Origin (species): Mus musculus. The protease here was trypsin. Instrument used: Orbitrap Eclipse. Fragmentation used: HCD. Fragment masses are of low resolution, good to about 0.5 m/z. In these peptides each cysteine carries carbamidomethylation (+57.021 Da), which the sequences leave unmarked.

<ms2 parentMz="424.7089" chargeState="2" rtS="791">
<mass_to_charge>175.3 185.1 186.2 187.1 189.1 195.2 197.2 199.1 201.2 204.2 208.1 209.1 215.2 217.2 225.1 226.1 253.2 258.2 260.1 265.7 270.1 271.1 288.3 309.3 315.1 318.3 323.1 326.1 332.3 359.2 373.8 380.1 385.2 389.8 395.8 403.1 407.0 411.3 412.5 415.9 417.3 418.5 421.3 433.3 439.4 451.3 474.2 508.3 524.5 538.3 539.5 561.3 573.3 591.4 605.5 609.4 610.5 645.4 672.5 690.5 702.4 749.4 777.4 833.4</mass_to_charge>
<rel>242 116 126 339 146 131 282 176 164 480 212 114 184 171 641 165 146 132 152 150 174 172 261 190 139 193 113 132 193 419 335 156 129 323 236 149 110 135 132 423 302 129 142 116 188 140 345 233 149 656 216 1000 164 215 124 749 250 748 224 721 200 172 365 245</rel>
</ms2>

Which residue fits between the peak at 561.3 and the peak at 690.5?
The distance between the peaks is 129.2, which fits the residue mass of glutamate (E), 129.0.

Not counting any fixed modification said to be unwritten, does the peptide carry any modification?
The answer is no.

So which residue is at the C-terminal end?
Arginine, written R.

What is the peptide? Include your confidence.
1) ASESDALR (prob. 99%)

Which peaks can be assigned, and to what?
561.3 y5, 690.5 y6, 415.9 precursor-18^2, 359.2 y3, 777.4 y7, 474.2 y4, 288.3 y2 or b3, 175.3 y1, 260.1 a3